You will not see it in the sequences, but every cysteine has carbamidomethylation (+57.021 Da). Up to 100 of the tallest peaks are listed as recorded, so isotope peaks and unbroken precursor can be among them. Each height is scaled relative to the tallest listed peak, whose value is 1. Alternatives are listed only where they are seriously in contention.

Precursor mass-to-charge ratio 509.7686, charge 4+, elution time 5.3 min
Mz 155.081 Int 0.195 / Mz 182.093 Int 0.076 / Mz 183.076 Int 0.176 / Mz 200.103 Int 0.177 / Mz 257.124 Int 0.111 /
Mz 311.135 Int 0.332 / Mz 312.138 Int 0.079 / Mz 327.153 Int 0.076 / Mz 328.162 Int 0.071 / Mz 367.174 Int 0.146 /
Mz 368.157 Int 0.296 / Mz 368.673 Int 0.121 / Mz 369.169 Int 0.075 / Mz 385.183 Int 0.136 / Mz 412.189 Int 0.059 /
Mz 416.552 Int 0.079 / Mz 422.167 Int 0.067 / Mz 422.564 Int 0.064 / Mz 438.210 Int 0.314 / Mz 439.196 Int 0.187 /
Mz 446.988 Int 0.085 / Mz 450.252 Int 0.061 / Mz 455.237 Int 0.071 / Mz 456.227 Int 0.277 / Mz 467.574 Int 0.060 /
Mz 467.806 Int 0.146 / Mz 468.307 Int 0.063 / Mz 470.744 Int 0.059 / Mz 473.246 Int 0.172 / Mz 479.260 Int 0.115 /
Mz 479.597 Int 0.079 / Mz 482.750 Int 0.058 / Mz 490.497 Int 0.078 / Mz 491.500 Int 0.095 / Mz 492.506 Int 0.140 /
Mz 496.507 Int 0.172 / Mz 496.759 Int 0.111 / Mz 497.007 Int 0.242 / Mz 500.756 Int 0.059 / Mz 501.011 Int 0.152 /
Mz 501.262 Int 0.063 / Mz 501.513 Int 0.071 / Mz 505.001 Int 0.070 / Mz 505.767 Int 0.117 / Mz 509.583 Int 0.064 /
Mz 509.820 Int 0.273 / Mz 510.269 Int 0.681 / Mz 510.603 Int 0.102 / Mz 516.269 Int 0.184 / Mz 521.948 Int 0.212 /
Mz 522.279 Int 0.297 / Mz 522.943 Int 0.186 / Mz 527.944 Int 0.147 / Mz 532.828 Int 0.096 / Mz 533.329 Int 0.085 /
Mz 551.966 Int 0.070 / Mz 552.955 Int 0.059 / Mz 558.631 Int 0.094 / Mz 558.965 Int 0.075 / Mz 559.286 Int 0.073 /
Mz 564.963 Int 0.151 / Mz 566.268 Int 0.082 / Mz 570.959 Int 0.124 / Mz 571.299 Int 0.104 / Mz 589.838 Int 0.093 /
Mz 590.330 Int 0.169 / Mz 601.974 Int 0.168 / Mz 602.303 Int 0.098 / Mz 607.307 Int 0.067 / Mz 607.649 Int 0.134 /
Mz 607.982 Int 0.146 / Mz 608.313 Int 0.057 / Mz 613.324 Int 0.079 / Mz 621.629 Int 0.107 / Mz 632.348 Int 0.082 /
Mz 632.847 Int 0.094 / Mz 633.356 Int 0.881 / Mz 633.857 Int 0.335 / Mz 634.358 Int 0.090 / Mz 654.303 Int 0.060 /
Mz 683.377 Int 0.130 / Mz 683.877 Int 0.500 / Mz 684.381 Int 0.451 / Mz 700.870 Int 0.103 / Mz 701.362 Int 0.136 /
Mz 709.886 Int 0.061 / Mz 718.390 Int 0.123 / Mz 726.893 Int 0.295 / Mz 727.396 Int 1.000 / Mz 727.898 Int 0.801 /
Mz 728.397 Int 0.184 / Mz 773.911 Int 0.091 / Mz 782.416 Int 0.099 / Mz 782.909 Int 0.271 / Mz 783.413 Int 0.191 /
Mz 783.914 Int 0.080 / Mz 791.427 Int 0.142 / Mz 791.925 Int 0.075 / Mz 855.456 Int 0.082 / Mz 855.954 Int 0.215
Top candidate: unknown

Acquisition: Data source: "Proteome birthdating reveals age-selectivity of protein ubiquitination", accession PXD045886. Origin (species): Homo sapiens. Digestion enzyme: trypsin. Instrument: Orbitrap Fusion Lumos (fragmentation by HCD).